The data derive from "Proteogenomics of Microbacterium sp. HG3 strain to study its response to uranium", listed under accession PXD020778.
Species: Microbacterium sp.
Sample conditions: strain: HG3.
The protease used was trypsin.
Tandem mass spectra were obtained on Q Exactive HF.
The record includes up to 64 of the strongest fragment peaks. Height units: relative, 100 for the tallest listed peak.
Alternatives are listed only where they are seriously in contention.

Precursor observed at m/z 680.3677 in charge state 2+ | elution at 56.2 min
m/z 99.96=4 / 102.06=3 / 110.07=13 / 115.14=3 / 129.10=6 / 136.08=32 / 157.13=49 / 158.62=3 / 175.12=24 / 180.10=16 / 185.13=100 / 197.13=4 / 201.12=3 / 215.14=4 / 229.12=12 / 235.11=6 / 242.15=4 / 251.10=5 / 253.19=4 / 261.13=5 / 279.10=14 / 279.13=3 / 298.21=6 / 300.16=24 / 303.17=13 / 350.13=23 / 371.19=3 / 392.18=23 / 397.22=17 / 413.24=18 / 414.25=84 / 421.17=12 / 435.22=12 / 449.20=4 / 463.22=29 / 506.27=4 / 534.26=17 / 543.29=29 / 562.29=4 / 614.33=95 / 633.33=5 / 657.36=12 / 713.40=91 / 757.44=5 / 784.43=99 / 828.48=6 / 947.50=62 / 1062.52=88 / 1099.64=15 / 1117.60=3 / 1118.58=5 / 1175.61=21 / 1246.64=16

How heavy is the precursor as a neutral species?
1358.721 Da, calculated as (m/z − 1.00728) × 2.

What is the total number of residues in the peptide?
13 amino acid residues.

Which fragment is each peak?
{"b2": 185.13, "y8": 784.43, "y6": 614.33, "y7": 713.40, "y10": 1062.52, "y4": 414.25, "y9": 947.50, "a2": 157.13, "imm(Y)": 136.08, "y5": 543.29, "internal AIDY": 463.22, "y1": 175.12, "internal AID": 300.16, "internal IDY": 392.18, "internal DYA": 350.13, "y11": 1175.61, "b4": 413.24, "y4-17": 397.22, "y12": 1246.64, "internal DY": 279.10, "internal ID": 229.12, "internal YA": 235.11, "b3": 298.21, "internal DY-28": 251.10, "internal DYAV": 449.20, "internal AVA": 242.15, "internal ID-28": 201.12, "imm(E)": 102.06, "internal AVAE": 371.19}

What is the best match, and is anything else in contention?
#1 IAIDYAVAEPAAR 99%

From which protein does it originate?
Sugar phosphate nucleotidyltransferase (NMQ05_06225, A0ACD4B9V6, Microbacterium maritypicum), residues 255 to 267 (not unique: other genes encoding it, 1).

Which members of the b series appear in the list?
b2, b3 and b4.

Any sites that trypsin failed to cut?
It has none.